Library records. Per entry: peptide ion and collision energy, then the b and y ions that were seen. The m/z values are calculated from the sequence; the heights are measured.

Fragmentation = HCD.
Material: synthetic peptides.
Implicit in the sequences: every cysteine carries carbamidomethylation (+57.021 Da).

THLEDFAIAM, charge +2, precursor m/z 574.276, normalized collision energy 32
150.058	50	y(1)
221.095	46	y(2)
239.114	12	b(2)
334.180	3	y(3)
352.198	12	b(3)
407.690	2	b(7)++
481.241	6	b(4)
596.267	14	b(5)
743.336	33	b(6)
796.355	11	y(7)
814.373	100	b(7)
909.439	4	y(8)
927.457	27	b(8)
998.494	5	b(9)

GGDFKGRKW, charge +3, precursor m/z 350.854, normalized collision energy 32
115.050	17	b(2)
205.097	5	y(1)
230.077	5	b(3)
273.661	7	y(4)++
333.192	4	y(2)
337.708	32	y(5)++
411.243	51	y(6)++
468.756	13	y(7)++
489.293	3	y(3)
497.267	9	y(8)++
546.315	100	y(4)
674.410	47	y(5)
821.478	5	y(6)

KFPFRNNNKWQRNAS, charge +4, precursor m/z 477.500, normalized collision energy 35
106.050	15	y(1)
177.087	2	y(2)
276.171	5	b(2)
373.223	3	b(3)
381.188	4	y(6)++
445.236	5	y(7)++
447.231	13	y(4)
502.257	2	y(8)++
509.764	4	b(8)++
512.259	3	y(12)+++
544.610	100	y(13)+++
559.279	4	y(9)++
573.812	1	b(9)++
575.290	41	y(5)
593.633	35	y(14)+++
601.317	2	b(14)+++
616.300	1	y(10)++
694.351	2	y(11)++
761.369	42	y(6)
767.885	10	y(12)++
816.411	8	y(13)++
889.464	3	y(7)
1018.522	2	b(8)

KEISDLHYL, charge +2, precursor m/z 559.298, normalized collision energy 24
132.102	2	y(1)
258.145	8	b(2)
295.165	51	y(2)
371.229	11	b(3)
412.219	100	b(7)++
432.224	18	y(3)
493.751	96	b(8)++
545.308	30	y(4)
573.288	34	b(5)
660.335	3	y(5)
686.372	17	b(6)
747.367	25	y(6)
823.431	66	b(7)
860.451	49	y(7)
989.494	52	y(8)

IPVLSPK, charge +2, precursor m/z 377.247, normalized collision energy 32
147.113	13	y(1)
211.144	7	b(2)
244.166	47	y(2)
310.213	10	b(3)
320.705	100	y(6)++
331.198	23	y(3)
444.282	37	y(4)
543.350	41	y(5)
640.403	53	y(6)

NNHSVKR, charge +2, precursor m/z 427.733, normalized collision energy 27
175.119	66	y(1)
229.093	18	b(2)
303.214	11	y(2)
313.690	100	y(5)++
366.152	24	b(3)
370.712	51	y(6)++
402.282	12	y(3)
453.184	9	b(4)
489.314	97	y(4)
552.253	8	b(5)
626.373	80	y(5)
680.347	6	b(6)
740.416	13	y(6)

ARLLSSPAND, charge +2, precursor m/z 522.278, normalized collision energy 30
134.045	4	y(1)
228.146	3	b(2)
248.088	45	y(2)
341.230	2	b(3)
363.219	11	b(7)++
398.737	5	b(8)++
416.178	28	y(4)
454.314	17	b(4)
455.759	2	b(9)++
503.210	3	y(5)
541.346	16	b(5)
628.378	100	b(6)
796.468	83	b(8)
910.510	5	b(9)

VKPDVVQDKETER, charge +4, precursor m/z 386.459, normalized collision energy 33
175.119	61	y(1)
220.629	14	b(4)++
228.171	17	b(2)
304.162	20	y(2)
331.677	22	y(5)++
389.190	19	y(6)++
405.209	86	y(3)
439.221	5	y(11)+++
440.250	51	b(4)
453.220	15	y(7)++
481.919	3	y(12)+++
502.754	29	y(8)++
534.252	100	y(4)
539.319	22	b(5)
552.288	8	y(9)++
609.802	8	y(10)++
658.328	19	y(11)++
662.347	56	y(5)
777.374	51	y(6)
905.432	22	y(7)
1004.501	10	y(8)
1103.569	3	y(9)

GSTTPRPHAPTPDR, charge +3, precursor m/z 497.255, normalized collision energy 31
145.061	7	b(2)
175.119	14	y(1)
246.108	1	b(3)
293.153	23	y(5)++
328.672	3	y(6)++
387.199	17	y(3)
417.714	19	b(8)++
445.728	2	y(8)++
453.233	8	b(9)++
488.246	7	y(4)
523.778	2	y(9)++
572.305	100	y(10)++
585.299	60	y(5)
600.310	3	b(6)
600.810	8	b(12)++
622.828	35	y(11)++
656.336	8	y(6)
658.323	2	b(13)++
673.352	39	y(12)++
834.422	8	b(8)
890.448	5	y(8)
905.459	7	b(9)

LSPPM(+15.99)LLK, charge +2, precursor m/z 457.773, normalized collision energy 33
147.113	19	y(1)
201.123	27	b(2)
260.197	5	y(2)
309.188	8	y(5)++
357.715	100	y(6)++
373.281	4	y(3)
520.316	4	y(4)
542.264	2	b(5)
617.369	54	y(5)
655.348	2	b(6)
714.422	61	y(6)
801.454	11	y(7)